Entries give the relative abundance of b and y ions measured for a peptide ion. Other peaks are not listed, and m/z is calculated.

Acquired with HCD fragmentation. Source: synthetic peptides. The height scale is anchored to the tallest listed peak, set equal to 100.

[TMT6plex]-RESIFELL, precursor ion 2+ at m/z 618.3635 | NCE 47
132.1019/48 y1
245.1860/31 y2
358.2186/49 b4^2
386.2713/41 b1
431.7528/100 b5^2
496.2741/95 b6^2
515.3139/18 b2
552.8162/5 b7^2
602.3459/59 b3
715.4300/67 b4
862.4984/43 b5
991.5410/39 b6

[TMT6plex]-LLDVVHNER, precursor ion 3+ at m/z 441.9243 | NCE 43
175.1190/33 y1
278.1353/25 y4^2
304.1616/9 y2
327.6695/1 y5^2
343.2543/37 b1
418.2045/28 y3
456.3383/18 b2
555.2634/25 y4
571.3653/100 b3
654.3318/5 y5
670.4337/8 b4
753.4002/1 y6
769.5021/1 b5

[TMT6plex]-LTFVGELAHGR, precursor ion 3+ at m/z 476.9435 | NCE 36
175.1190/14 y1
185.1033/21 y3^2
220.6219/11 y4^2
232.1404/21 y2
277.1639/9 y5^2
343.2543/20 b1
369.1993/39 y3
370.1959/8 y7^2
440.2365/66 y4
444.3019/71 b2
553.3205/42 y5
591.3704/100 b3
682.3631/13 y6
690.4388/22 b4
739.3846/62 y7
747.4603/38 b5
838.4530/6 y8
876.5028/33 b6
989.5869/3 b7
1060.6240/1 b8

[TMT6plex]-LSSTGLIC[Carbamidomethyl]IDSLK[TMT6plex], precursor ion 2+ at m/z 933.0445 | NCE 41
343.2543/76 b1
376.2757/100 y1
430.2863/52 b2
489.3598/22 y2
517.3184/35 b3
576.3918/98 y3
618.3660/30 b4
675.3875/98 b5
691.4188/25 y4
788.4716/80 b6
804.5028/12 y5
901.5556/31 b7
964.5335/19 y6
1061.5863/14 b8
1077.6176/7 y7
1174.6703/2 b9
1190.7017/1 y8
1247.7230/4 y9
1289.6973/11 b10
1348.7708/3 y10
1376.7292/3 b11
1435.8027/1 y11
1522.8348/2 y12

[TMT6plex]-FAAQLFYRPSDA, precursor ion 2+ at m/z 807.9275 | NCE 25
389.1667/14 y4
448.2757/8 b2
519.3129/8 b3
613.8478/28 b8^2
647.3714/7 b4
708.3311/5 y6
760.4555/11 b5
763.4037/100 b11^2
855.3995/6 y7
907.5239/7 b6
968.4836/6 y8
1096.5422/5 y9
1167.5793/6 y10

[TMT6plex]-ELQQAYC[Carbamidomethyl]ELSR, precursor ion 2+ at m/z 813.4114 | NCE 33
175.1190/46 y1
262.1510/12 y2
359.2128/100 b1
375.2350/36 y3
472.2969/42 b2
504.2776/8 y4
600.3555/40 b3
664.3083/10 y5
728.4140/33 b4
799.4511/49 b5
827.3716/14 y6
898.4088/19 y7
962.5145/23 b6
1026.4673/15 y8
1122.5452/7 b7
1154.5259/17 y9
1251.5876/15 b8
1267.6100/22 y10
1364.6718/3 b9
1451.7039/6 b10

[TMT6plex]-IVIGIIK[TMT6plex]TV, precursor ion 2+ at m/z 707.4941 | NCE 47
343.2543/100 b1
442.3227/63 b2
555.4067/22 b3
576.3918/21 y3
598.4308/2 b7^2
612.4282/54 b4
689.4759/14 y4
725.5123/20 b5
802.5599/3 y5
838.5963/5 b6
859.5814/11 y6
972.6655/5 y7
1071.7339/4 y8

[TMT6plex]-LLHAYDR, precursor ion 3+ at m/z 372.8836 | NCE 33
175.1190/35 y1
290.1459/7 y2
297.2023/20 b3^2
331.1562/11 y5^2
332.7208/3 b4^2
343.2543/75 b1
387.6983/1 y6^2
453.2092/32 y3
456.3383/100 b2
471.7660/1 b6^2
524.2463/68 y4
593.3973/4 b3
661.3052/5 y5
774.3893/2 y6

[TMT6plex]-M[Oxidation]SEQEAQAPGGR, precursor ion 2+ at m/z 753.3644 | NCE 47
175.1190/47 y1
232.1404/10 y2
289.1619/6 y3
377.2056/9 b1
386.2146/100 y4
457.2518/31 y5
464.2376/4 b2
585.3104/14 y6
593.2802/6 b3
656.3475/58 y7
785.3900/16 y8
850.3814/5 b5
913.4486/19 y9
921.4185/4 b6
1042.4912/30 y10
1129.5232/27 y11

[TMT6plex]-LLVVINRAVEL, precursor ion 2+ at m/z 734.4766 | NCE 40
132.1019/5 y1
261.1445/4 y2
343.2543/100 b1
456.3383/71 b2
519.3553/29 b7^2
554.8738/12 b8^2
555.4067/84 b3
587.3511/7 y5
604.4080/13 b9^2
654.4752/92 b4
668.9293/12 b10^2
701.3940/15 y6
767.5592/36 b5
814.4781/16 y7
881.6022/13 b6
913.5466/24 y8
1012.6149/46 y9
1125.6990/49 y10

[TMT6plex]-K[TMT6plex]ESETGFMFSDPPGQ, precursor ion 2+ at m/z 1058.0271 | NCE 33
147.0764/5 y1
204.0979/3 y2
301.1506/24 y3
398.2034/100 y4
513.2303/2 y5
587.4281/7 b1
619.3451/12 b7^2
684.8653/17 b8^2
716.4707/5 b2
758.3995/8 b9^2
801.9155/6 b10^2
803.5027/2 b3
859.4290/65 b11^2
907.9554/5 b12^2
932.5453/4 b4
984.9925/4 b14^2
1033.5930/4 b5
1090.6145/3 b6
1237.6829/6 b7
1368.7234/5 b8
1515.7917/2 b9
1602.8239/2 b10
1717.8507/13 b11

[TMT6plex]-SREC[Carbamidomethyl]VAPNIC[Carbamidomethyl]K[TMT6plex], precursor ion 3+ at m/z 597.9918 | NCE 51
237.1553/41 b2^2
301.6766/45 b3^2
317.2022/16 b1
376.2757/100 y1
381.6919/73 b4^2
431.2261/20 b5^2
466.7447/20 b6^2
473.3033/19 b2
515.2711/15 b7^2
536.3064/99 y2
572.2925/18 b8^2
602.3459/43 b3
649.3904/13 y3
762.3766/17 b4
860.4861/20 y5
861.4450/24 b5
932.4821/17 b6
1143.5778/13 b8

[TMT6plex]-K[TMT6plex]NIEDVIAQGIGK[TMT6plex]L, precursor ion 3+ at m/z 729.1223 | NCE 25
529.8160/50 b5^2
546.3813/75 y3
579.3502/50 b6^2
635.8922/100 b7^2
671.4108/100 b8^2
716.4868/75 y5
735.4401/100 b9^2
763.9507/50 b10^2
820.4928/50 b11^2
844.5453/25 y6
915.5825/25 y7

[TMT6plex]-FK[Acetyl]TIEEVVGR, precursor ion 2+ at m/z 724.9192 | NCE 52
175.1190/100 y1
232.1404/36 y2
331.2088/19 y3
377.2386/62 b1
430.2773/23 y4
547.3442/69 b2
559.3198/11 y5
648.3918/54 b3
688.3624/4 y6
761.4759/15 b4
801.4465/2 y7
890.5185/15 b5
902.4942/2 y8
1019.5611/3 b6